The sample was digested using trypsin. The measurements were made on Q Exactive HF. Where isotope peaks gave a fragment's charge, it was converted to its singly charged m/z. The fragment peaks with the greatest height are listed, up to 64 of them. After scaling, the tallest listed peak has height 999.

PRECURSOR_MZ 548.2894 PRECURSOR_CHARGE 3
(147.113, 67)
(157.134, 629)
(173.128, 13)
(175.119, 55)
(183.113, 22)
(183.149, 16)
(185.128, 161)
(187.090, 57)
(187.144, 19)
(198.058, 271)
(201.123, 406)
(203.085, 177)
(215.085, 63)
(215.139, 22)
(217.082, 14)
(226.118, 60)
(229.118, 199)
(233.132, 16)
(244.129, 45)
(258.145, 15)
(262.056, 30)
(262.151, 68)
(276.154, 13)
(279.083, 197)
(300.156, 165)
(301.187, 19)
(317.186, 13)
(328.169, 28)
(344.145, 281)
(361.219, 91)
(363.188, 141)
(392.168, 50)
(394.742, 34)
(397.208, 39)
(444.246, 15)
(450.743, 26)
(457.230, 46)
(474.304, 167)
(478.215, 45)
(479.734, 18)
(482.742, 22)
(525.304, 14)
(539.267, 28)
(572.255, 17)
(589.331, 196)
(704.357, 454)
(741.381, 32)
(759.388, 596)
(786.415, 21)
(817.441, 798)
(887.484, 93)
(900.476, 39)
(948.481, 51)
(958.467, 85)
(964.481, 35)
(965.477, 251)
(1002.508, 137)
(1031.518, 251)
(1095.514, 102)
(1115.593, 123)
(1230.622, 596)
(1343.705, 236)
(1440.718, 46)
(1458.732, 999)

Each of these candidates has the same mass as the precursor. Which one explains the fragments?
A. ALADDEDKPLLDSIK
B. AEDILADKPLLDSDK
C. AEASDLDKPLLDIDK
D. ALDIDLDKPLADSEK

The peptide is ALDIDLDKPLADSEK (D).

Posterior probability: 0.99
Peak labels: y1 at 147.113, a2 at 157.134, b2 at 185.128, LD-CO internal at 201.123, SE internal at 217.082, LD internal at 229.118, DK internal at 244.129, y2-H2O at 258.145, y2 at 276.154, b3 at 300.156, DID internal at 344.145, y3 at 363.188, PLAD internal at 397.208, y8²⁺ at 444.246, LDID internal at 457.230, y4 at 478.215, y7-H2O at 741.381, y7 at 759.388, y14²⁺ at 786.415, y8 at 887.484, y9 at 1002.508, y10 at 1115.593, y11 at 1230.622, y12 at 1343.705, y13-H2O at 1440.718, y13 at 1458.732